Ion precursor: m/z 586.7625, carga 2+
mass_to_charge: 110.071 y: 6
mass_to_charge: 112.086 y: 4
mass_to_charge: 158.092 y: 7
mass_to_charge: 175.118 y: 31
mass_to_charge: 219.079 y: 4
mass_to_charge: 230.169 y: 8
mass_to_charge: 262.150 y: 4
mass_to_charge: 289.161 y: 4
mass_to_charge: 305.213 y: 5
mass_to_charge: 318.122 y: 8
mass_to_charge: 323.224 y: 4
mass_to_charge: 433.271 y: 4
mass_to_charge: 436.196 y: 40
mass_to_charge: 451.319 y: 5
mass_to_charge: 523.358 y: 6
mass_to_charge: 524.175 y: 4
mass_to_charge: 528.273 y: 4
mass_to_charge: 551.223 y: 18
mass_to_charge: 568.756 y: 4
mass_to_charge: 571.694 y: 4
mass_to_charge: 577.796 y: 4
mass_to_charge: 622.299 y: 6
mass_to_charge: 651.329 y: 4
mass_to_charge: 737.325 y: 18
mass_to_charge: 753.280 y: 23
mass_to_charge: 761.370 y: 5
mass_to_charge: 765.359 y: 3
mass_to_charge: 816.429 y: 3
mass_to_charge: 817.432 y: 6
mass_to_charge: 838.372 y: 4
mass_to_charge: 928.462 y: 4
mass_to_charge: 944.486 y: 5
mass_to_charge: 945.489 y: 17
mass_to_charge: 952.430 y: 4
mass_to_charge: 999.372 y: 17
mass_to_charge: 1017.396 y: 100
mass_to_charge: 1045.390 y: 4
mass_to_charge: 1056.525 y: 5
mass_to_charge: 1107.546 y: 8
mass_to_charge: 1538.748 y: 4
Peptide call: [+304.2071]-DSDDTC[+57.0215]R
Posterior probability: 99%
Lower-ranked matches: none
Modified residues: a TMTpro tag on the N-terminus and carbamidomethylation on C6 | Elemental formula: C38[13C]7H74N12[15N]2O20S | Bonds covered: 5 of 6 | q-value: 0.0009 | Order not fixed by the main ion series: S2-D3
Marked peaks:
mass_to_charge: 110.071 y: 6 label: none
mass_to_charge: 112.086 y: 4 label: immonium R-NH3
mass_to_charge: 158.092 y: 7 label: y(1)-NH3
mass_to_charge: 175.118 y: 31 label: y(1)
mass_to_charge: 219.079 y: 4 label: none
mass_to_charge: 230.169 y: 8 label: none
mass_to_charge: 262.150 y: 4 label: none
mass_to_charge: 289.161 y: 4 label: none
mass_to_charge: 305.213 y: 5 label: tag ion
mass_to_charge: 318.122 y: 8 label: y(2)-NH3
mass_to_charge: 323.224 y: 4 label: none
mass_to_charge: 433.271 y: 4 label: none
mass_to_charge: 436.196 y: 40 label: y(3)
mass_to_charge: 451.319 y: 5 label: none
mass_to_charge: 523.358 y: 6 label: none
mass_to_charge: 524.175 y: 4 label: none
mass_to_charge: 528.273 y: 4 label: none
mass_to_charge: 551.223 y: 18 label: y(4)
mass_to_charge: 568.756 y: 4 label: none
mass_to_charge: 571.694 y: 4 label: none
mass_to_charge: 577.796 y: 4 label: none
mass_to_charge: 622.299 y: 6 label: b(3)
mass_to_charge: 651.329 y: 4 label: none
mass_to_charge: 737.325 y: 18 label: b(4)
mass_to_charge: 753.280 y: 23 label: y(6)
mass_to_charge: 761.370 y: 5 label: none
mass_to_charge: 765.359 y: 3 label: none
mass_to_charge: 816.429 y: 3 label: none
mass_to_charge: 817.432 y: 6 label: none
mass_to_charge: 838.372 y: 4 label: b(5)
mass_to_charge: 928.462 y: 4 label: none
mass_to_charge: 944.486 y: 5 label: none
mass_to_charge: 945.489 y: 17 label: none
mass_to_charge: 952.430 y: 4 label: none
mass_to_charge: 999.372 y: 17 label: none
mass_to_charge: 1017.396 y: 100 label: none
mass_to_charge: 1045.390 y: 4 label: none
mass_to_charge: 1056.525 y: 5 label: none
mass_to_charge: 1107.546 y: 8 label: none
mass_to_charge: 1538.748 y: 4 label: none

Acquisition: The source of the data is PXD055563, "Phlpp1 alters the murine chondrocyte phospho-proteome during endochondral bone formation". Sample organism: Mus musculus. Sample conditions: material: chondrocytes; extract: total protein (unenriched); fraction: 12. The digest was prepared with trypsin. Instrument | Orbitrap Fusion Lumos.